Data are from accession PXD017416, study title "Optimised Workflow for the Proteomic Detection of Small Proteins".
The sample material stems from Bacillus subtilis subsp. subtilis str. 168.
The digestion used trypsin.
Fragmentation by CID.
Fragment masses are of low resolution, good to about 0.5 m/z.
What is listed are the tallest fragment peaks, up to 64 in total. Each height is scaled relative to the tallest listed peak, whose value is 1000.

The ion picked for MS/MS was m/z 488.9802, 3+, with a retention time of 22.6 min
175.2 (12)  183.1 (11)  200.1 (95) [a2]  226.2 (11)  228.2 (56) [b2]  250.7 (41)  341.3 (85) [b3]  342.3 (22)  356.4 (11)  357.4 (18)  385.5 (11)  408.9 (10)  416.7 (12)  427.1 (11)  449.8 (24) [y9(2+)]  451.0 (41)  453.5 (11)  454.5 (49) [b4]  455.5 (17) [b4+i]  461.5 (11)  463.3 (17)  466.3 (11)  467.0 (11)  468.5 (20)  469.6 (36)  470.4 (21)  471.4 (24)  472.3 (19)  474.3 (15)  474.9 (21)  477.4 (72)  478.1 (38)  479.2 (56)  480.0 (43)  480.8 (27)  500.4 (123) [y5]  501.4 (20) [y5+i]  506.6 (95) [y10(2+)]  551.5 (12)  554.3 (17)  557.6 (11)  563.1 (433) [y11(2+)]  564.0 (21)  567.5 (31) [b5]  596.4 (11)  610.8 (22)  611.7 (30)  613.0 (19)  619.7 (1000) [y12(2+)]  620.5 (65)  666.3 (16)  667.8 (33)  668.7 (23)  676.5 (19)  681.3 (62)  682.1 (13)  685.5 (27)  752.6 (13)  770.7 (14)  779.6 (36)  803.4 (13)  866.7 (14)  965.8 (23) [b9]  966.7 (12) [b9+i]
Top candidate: NLLLIKGNVPGAKK
Assignment confidence: 0.99
Other possibilities: none
PTMs: none | Elemental formula: C67H121N19O17 | Calculated monoisotopic mass: 1463.9188 Da | Matched intensity: 64% | Cleavages seen: 5 of 13 | Taxon: Bacillus subtilis | Measured neutral mass: 1463.919 Da | Order taken from the database: N1-L2, K6-V9, P10-K14